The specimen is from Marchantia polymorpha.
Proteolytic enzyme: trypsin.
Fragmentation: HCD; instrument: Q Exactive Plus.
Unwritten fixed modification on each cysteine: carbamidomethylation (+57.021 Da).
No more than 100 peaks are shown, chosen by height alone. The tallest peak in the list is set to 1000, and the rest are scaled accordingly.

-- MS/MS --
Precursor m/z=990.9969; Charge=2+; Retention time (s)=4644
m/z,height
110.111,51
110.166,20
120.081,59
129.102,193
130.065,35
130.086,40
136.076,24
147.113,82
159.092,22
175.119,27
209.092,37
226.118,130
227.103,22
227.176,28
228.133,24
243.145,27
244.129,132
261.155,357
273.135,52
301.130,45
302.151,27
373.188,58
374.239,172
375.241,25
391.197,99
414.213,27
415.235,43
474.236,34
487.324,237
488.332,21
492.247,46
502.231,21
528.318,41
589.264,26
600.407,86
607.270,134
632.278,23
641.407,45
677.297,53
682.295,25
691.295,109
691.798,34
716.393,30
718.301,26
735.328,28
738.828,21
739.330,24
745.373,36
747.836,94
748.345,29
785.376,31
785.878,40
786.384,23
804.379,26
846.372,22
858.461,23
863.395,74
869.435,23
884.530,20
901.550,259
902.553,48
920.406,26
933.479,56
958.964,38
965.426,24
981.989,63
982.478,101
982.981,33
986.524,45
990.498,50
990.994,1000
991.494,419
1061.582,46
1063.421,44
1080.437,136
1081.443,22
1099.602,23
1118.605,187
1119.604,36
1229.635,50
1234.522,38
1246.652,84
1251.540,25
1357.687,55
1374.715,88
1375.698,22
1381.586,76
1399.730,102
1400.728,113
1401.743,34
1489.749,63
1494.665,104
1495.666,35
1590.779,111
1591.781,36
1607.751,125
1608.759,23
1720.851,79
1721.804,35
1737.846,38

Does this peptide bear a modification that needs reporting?
No.

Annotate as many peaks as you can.
y1 at 147.113; y2 at 261.155; y3 at 374.239; y4 at 487.324; y5 at 600.407; y8 at 901.550; y9 at 1061.582; y10 at 1118.605; y11 at 1246.652; y12 at 1374.715; y13 at 1489.749; y13++ at 745.373; y14 at 1590.779; y15 at 1737.846; y15++ at 869.435; y16++ at 933.479; b2 at 244.129; b3 at 391.197; b4 at 492.247; b5 at 607.270; b6 at 735.328; b7 at 863.395; b8 at 920.406; b9 at 1080.437; b11 at 1234.522; b12 at 1381.586; b12++ at 691.295; b13 at 1494.665; b13++ at 747.836; b14 at 1607.751; b14++ at 804.379; b15 at 1720.851; y1-H2O at 129.102; y1-NH3 at 130.086; y2-H2O at 243.145; y8-NH3 at 884.530; y11-NH3 at 1229.635; y12-NH3 at 1357.687; b2-H2O at 226.118; b2-NH3 at 227.103; b3-H2O at 373.188; b4-H2O at 474.236; b5-H2O at 589.264; b6-NH3 at 718.301; b7-NH3 at 846.372; b9-NH3 at 1063.421; b12-H2O++ at 682.295; b13-H2O++ at 738.828; b13-NH3++ at 739.330; prec-H2O++ at 981.989; prec-NH3++ at 982.478; prec++ at 990.994; int IL at 227.176; int IN at 228.133; int PGF at 302.151; int PGFI at 415.235; int PGFIL at 528.318; F immonium at 120.081; y3 iso1 at 375.241; y4 iso1 at 488.332; b12++ iso1 at 691.798; y8 iso1 at 902.553; prec-NH3++ iso1 at 982.981; prec++ iso1 at 991.494; b9 iso1 at 1081.443; y10 iso1 at 1119.604; b13 iso1 at 1495.666; y14 iso1 at 1591.781; b14 iso1 at 1608.759

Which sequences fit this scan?
DKFTDQQGCPGFILINK
Reliability: high

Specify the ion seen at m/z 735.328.
mz=735.328; ion=b6; description=the first 6 residues (DKFTDQ), charge 1+